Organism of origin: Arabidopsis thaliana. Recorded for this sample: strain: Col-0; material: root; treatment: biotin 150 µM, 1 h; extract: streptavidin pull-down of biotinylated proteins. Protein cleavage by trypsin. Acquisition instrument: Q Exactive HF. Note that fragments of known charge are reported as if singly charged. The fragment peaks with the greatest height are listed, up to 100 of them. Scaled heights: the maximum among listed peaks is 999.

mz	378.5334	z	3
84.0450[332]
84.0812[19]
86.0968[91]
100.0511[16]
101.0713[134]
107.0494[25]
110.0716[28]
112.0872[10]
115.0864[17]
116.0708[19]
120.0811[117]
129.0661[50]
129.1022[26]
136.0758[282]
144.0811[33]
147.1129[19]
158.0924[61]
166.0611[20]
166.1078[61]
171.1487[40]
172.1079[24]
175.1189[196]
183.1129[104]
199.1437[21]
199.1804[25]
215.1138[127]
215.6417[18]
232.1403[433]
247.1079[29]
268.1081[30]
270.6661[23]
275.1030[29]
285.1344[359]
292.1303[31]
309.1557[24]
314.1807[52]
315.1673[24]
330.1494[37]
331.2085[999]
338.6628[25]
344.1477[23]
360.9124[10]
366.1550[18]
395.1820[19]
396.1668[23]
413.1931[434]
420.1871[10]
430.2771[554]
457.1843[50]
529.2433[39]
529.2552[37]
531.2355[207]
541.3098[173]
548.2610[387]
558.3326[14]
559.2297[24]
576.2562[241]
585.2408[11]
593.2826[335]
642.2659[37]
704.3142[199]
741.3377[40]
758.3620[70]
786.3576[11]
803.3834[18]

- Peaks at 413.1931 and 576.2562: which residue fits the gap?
  Peak-to-peak difference 163.0631; matches tyrosine (Y), residue mass 163.0633.

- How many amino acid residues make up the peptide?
  Residue count: 9.

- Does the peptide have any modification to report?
  The answer is no.

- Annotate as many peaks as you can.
  175.1189 y1 +R | 232.1403 y2 +G | 331.2085 y3 +V | 166.1078 y3++ | 430.2771 y4 +V | 215.6417 y4++ | 558.3326 y5 +Q | 285.1344 b2 +FH | 413.1931 b3 +Q | 576.2562 b4 +Y | 704.3142 b5 +Q | 803.3834 b6 +V | 158.0924 y1-NH3 | 215.1138 y2-NH3 | 314.1807 y3-NH3 | 541.3098 y5-NH3 | 395.1820 b3-H2O | 396.1668 b3-NH3 | 559.2297 b4-NH3 | 344.1477 b5-NH3++ | 786.3576 b6-NH3 | 548.2610 a4 | 171.1487 internal-VV-CO | 199.1437 internal-VV | 292.1303 internal-QY | 420.1871 internal-QYQ | 84.0450 Q-NH3 immonium | 101.0713 Q immonium | 110.0716 H immonium | 112.0872 R-NH3 immonium | 120.0811 F immonium | 136.0758 Y immonium

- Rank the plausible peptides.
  {"FHQYQVVGR": "very high, 99%"}

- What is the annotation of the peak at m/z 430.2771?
  The peak at m/z 430.2771 is assigned to y4, which represents the last 4 residues (VVGR), charge 1+.

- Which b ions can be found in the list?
  b2, b3, b4, b5 and b6.

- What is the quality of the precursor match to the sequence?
  Since the calculated m/z is 378.5332, the error works out to +0.5 ppm.